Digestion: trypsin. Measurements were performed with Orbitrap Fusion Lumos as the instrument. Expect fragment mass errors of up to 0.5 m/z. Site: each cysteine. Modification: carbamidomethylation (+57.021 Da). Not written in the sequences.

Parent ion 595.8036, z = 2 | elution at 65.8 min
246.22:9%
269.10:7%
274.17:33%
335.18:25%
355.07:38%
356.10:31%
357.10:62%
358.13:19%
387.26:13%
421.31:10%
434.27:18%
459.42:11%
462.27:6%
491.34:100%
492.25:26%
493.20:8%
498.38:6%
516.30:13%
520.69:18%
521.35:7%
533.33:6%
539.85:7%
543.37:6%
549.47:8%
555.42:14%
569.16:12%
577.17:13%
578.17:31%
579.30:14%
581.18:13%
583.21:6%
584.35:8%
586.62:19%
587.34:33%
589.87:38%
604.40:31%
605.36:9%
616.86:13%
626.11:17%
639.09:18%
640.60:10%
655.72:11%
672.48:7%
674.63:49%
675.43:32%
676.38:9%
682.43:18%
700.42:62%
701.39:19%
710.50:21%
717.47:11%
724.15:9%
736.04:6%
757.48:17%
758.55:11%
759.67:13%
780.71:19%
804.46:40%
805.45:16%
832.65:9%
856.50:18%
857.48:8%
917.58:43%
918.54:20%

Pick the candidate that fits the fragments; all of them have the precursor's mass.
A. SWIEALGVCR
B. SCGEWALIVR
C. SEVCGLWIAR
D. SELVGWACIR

Pick A, SWIEALGVCR.

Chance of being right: 99%
Identified fragments: 335.18 y2, 434.27 y3, 491.34 y4, 604.40 y5, 675.43 y6, 804.46 y7, 917.58 y8, 459.42 y8 2+, 274.17 b2, 387.26 b3, 516.30 b4, 700.42 b6, 757.48 b7, 856.50 b8, 543.37 y9-H2O 2+, 498.38 b4-H2O, 682.43 b6-H2O, 246.22 a2, 672.48 a6, 492.25 y4 isotope, 605.36 y5 isotope, 676.38 y6 isotope, 701.39 b6 isotope, 805.45 y7 isotope, 857.48 b8 isotope, 918.54 y8 isotope